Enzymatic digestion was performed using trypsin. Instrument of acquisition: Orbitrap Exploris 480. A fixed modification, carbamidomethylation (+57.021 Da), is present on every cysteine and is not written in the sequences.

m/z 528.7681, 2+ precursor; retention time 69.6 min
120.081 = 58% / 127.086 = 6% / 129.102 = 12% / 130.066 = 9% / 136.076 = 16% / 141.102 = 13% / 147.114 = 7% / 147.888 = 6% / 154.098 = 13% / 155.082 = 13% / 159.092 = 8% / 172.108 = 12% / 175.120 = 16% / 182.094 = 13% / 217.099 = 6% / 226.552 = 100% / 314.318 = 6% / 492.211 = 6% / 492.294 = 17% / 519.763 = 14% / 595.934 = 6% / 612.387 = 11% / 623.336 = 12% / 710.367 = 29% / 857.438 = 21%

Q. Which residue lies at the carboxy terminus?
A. Arginine, symbol R.

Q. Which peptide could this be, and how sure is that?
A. QAFSMGLFR
Reliability: 0.99

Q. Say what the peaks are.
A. {"120.081": "imm. F", "172.108": "a2+", "175.120": "y1+", "182.094": "b2-H2O+", "492.294": "y4+", "519.763": "parent-H2O++", "623.336": "y5+", "710.367": "y6+", "857.438": "y7+"}

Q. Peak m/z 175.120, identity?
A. m/z 175.120 corresponds to y1+, i.e. the last residue (R), charge 1+.